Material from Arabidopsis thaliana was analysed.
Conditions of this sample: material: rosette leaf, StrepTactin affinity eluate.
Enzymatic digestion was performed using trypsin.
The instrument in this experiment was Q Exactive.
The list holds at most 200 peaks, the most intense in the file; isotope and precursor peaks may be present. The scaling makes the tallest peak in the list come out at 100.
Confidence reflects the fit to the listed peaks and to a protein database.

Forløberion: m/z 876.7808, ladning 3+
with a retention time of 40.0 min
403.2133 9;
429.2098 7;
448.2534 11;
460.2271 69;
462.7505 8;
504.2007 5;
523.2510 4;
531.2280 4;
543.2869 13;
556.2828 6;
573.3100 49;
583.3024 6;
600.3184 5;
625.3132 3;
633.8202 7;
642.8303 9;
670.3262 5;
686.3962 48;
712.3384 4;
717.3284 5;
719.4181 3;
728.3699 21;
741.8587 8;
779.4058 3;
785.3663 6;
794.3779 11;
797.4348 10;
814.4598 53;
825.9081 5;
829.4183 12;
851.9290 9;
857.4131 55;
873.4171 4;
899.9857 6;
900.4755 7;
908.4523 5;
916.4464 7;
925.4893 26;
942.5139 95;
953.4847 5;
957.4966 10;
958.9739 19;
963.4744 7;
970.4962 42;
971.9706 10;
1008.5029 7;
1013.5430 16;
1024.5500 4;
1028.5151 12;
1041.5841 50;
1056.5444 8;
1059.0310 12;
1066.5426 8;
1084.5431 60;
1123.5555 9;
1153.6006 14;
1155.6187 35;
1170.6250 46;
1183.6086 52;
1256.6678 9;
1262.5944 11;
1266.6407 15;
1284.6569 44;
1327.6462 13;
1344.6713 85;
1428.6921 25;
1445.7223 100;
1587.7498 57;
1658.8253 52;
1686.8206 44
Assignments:
429.21 → b8 2+
460.23 → y4
531.23 → int C[+71.0371]EVQ
543.29 → b5
556.28 → y5-NH3
573.31 → y5
583.30 → b11-H2O 2+
642.83 → b12 2+
686.40 → y6
728.37 → b7
785.37 → b14-H2O 2+
794.38 → b14 2+
797.43 → y7-NH3
814.46 → y7
829.42 → a8
857.41 → b8
925.49 → y8-NH3
942.51 → y8
970.50 → b9
971.97 → b17 2+
1024.55 → y9-NH3
1028.52 → b18 2+
1041.58 → y9
1056.54 → a10
1084.54 → b10
1153.60 → y10-NH3
1155.62 → a11
1170.63 → y10
1183.61 → b11
1256.67 → a12
1266.64 → b12-H2O
1284.66 → b12
1327.65 → y11-NH3
1344.67 → y11
1428.69 → y12-NH3
1445.72 → y12
1587.75 → b14
1658.83 → y14
1686.82 → b15
Best hit: GRDTLGQEINVTC[+71.0371]EVQQLLGNNR
Confidence: 90%
Modifications: propionamide on C13 | Chemical formula: C107H182N36O39S | Monoisotopic mass: 2627.3086 Da | Error: +4.6 ppm | Explained intensity: 85% | Backbone bonds with an ion: 14 of 22 | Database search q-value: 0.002 | Species: Arabidopsis thaliana